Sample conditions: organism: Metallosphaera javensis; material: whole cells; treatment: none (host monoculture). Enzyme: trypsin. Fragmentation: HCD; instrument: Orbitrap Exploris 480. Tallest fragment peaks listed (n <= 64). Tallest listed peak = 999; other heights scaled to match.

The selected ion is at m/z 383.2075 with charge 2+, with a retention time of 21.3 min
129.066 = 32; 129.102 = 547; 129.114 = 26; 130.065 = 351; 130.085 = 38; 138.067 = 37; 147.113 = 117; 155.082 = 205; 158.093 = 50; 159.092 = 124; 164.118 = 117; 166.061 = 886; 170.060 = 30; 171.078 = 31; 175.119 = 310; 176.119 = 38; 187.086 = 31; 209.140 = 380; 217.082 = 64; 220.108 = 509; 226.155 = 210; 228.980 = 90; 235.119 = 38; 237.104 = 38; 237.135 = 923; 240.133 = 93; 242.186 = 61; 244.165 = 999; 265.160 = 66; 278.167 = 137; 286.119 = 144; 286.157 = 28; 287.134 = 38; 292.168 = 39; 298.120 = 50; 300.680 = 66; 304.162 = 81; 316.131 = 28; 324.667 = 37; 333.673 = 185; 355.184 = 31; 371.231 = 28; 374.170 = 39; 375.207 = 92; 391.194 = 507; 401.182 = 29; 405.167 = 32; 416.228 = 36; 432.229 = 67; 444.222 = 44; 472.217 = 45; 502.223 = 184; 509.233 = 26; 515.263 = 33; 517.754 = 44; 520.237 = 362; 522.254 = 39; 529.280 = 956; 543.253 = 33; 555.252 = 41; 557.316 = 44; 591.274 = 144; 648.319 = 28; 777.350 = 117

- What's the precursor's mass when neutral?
  It comes to 764.400 Da, via (m/z − 1.00728) × 2.

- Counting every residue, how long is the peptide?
  7 residues in total.

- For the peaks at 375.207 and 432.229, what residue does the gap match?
  Difference 57.022, in line with glycine (G) (residue mass 57.021).

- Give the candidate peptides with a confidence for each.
  VHPGMPK, 0.99

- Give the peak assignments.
  129.102: y(1)-18
130.085: y(1)-17
147.113: y(1)
209.140: a(2)
226.155: y(2)-18
237.135: b(2)
244.165: y(2)
333.673: y(6)(2+)
375.207: y(3)
432.229: y(4)
522.254: b(5)
529.280: y(5)

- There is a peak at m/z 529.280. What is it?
  The ion y(5) gives the peak at m/z 529.280; it corresponds to the last 5 residues (PGMPK), charge 1+.

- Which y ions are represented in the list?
  y1, y2, y3, y4, y5 and y6.